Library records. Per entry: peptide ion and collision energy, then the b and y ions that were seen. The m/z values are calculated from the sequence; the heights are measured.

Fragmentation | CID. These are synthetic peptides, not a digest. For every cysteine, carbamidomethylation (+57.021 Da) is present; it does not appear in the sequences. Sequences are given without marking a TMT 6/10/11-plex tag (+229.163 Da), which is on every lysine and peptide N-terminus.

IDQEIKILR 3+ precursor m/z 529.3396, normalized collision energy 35
175.119 | 100 (y1); 288.203 | 50 (y2);
343.254 | 50 (b1); 379.776 | 20 (y4^2+);
401.287 | 130 (y3); 436.318 | 410 (y5^2+);
458.281 | 609 (b2); 500.839 | 70 (y6^2+);
564.869 | 999 (y7^2+); 586.340 | 50 (b3);
593.366 | 360 (b6^2+); 622.382 | 100 (y8^2+);
649.908 | 410 (b7^2+); 706.450 | 539 (b8^2+);
715.382 | 909 (b4); 828.466 | 20 (b5)

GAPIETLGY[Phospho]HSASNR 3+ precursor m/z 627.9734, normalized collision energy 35
188.601 | 43 (y3^2+); 267.635 | 14 (y5^2+);
287.192 | 43 (b1); 289.162 | 43 (y2);
336.165 | 71 (y6^2+); 358.229 | 171 (b2);
376.194 | 784 (y3); 447.231 | 357 (y4);
455.282 | 86 (b3); 457.679 | 185 (y7^2+);
486.190 | 342 (y8^2+); 534.263 | 457 (y5);
542.732 | 328 (y9^2+); 568.366 | 999 (b4);
593.256 | 642 (y10^2+); 657.777 | 43 (y11^2+);
671.322 | 214 (y6); 674.829 | 214 (b10^2+);
697.408 | 457 (b5); 714.319 | 57 (y12^2+);
718.345 | 57 (b11^2+); 753.863 | 328 (b12^2+);
762.846 | 71 (y13^2+); 797.379 | 86 (b13^2+);
798.456 | 357 (b6); 854.401 | 185 (b14^2+);
911.540 | 185 (b7); 914.352 | 100 (y7);
968.561 | 100 (b8); 971.373 | 428 (y8);
1084.457 | 29 (y9); 1185.505 | 14 (y10);
1211.591 | 71 (b9)

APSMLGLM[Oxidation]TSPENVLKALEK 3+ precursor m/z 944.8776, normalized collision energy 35
301.207 | 125 (b1); 376.276 | 250 (y1);
505.318 | 125 (y2); 616.333 | 125 (b4);
618.402 | 125 (y3); 686.950 | 375 (y8^2+);
689.440 | 375 (y4); 729.417 | 250 (b5);
786.438 | 250 (b6); 799.998 | 375 (y10^2+);
843.514 | 375 (y11^2+); 894.038 | 375 (y12^2+);
899.522 | 250 (b7); 1046.697 | 250 (y5);
1052.608 | 250 (y15^2+); 1072.597 | 250 (b16^2+);
1108.115 | 125 (b17^2+); 1109.150 | 125 (y16^2+);
1159.781 | 250 (y6); 1164.657 | 125 (b18^2+);
1229.178 | 375 (b19^2+); 1234.637 | 999 (b10);
1266.713 | 874 (y19^2+); 1598.988 | 125 (y10)